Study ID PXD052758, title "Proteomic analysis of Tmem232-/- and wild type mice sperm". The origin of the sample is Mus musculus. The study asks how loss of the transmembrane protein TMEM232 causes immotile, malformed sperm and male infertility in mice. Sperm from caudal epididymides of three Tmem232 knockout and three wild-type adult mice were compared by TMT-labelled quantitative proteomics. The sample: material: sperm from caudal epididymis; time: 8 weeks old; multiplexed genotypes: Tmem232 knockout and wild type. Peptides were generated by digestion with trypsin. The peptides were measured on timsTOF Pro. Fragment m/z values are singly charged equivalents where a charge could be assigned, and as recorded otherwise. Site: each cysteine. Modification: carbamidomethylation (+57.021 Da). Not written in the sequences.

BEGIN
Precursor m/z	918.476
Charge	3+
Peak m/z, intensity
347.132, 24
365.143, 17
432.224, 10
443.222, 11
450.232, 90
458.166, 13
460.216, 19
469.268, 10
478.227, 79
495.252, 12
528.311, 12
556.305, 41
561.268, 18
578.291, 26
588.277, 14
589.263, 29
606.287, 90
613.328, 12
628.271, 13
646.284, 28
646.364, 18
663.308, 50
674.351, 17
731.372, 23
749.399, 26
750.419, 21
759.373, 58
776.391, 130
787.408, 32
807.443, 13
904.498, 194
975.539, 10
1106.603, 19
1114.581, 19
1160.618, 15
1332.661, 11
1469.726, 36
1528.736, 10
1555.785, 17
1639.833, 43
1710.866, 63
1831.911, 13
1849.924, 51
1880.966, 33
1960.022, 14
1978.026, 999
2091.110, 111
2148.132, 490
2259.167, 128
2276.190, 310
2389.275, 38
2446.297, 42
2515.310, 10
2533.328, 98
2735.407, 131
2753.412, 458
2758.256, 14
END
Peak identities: 347.132 -> b4-18; 365.143 -> b4; 450.232 -> a5; 460.216 -> b5-18; 478.227 -> b5; 578.291 -> a6; 588.277 -> b6-18; 589.263 -> b6-17; 606.287 -> b6; 646.284 -> b7-17; 663.308 -> b7; 731.372 -> b16-17(2+); 750.419 -> y8; 759.373 -> b8-17; 776.391 -> b8; 807.443 -> y9; 904.498 -> y10; 975.539 -> y11; 1114.581 -> b12; 1160.618 -> y13; 1332.661 -> y15; 1469.726 -> y16; 1639.833 -> y18; 1710.866 -> y19; 1831.911 -> b20-18; 1849.924 -> b20; 1880.966 -> y21; 1960.022 -> y22-18; 1978.026 -> y22; 2091.110 -> y23; 2148.132 -> y24; 2259.167 -> y25-17; 2276.190 -> y25; 2389.275 -> y26; 2446.297 -> y27; 2515.310 -> y28-18; 2533.328 -> y28; 2753.412 -> precursor
Suggested sequence: GYSGLQGLPGLAGLHGDQGAPGPVGPAGPR
Assignment confidence: confident
Formula: C121H189N37O37; Monoisotopic mass: 2752.4045 Da; Bond coverage: 17 of 29; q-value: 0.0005; Source protein: Collagen alpha-2(I) chain (Col1a2, Q01149); Position in protein: 1030-1059; Measured neutral mass: 2752.406 Da; Residues the ladder does not order: G1-Y2, G10-L11, G13-L14, G16-D17, Q18-G19, P23-R30